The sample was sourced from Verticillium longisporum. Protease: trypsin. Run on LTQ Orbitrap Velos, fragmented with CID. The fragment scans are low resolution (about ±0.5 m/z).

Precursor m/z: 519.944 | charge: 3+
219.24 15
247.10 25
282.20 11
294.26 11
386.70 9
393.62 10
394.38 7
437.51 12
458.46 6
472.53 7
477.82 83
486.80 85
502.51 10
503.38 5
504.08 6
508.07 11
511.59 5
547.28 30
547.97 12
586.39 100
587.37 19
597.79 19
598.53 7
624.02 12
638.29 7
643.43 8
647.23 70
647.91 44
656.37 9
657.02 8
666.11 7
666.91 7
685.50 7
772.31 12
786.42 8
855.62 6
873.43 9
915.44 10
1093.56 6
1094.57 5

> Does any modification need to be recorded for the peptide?
No, nothing to report.

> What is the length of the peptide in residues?
Length: 13 residues.

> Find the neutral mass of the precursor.
It is 1556.810 Da, since (m/z − 1.00728) × 3 gives that value.

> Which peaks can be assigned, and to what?
a(2) at 219.24, b(2) at 247.10, y(2) at 294.26, b(7)^2 at 386.70, y(6)^2 at 393.62, b(8)^2 at 437.51, y(7)^2 at 458.46, b(9)-H2O^2 at 477.82, b(9)^2 at 486.80, y(8)^2 at 508.07, y(9)-H2O^2 at 547.28, y(4) at 586.39, y(4) isotope at 587.37, y(10)-H2O^2 at 597.79, b(11)-H2O^2 at 624.02, b(6) at 643.43, y(11)^2 at 656.37, y(5) at 685.50, b(7) at 772.31, y(6) at 786.42, b(8) at 873.43, y(7) at 915.44, y(9)-H2O at 1093.56

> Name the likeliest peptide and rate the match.
FVVTPVETVYEFK
Estimated confidence: confident, 99%

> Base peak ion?
The peak at m/z 586.39 is y(4): the last 4 residues (YEFK), charge 1+.

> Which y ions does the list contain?
y2, y4, y5, y6, y7, y8 and y11.

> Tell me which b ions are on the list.
b2, b6, b7, b8 and b9.

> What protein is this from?
inositol-3-phosphate synthase (HYQ45_013349, A0A8I2ZE60), residues 67 to 79 (other genes whose proteins hold it: 3).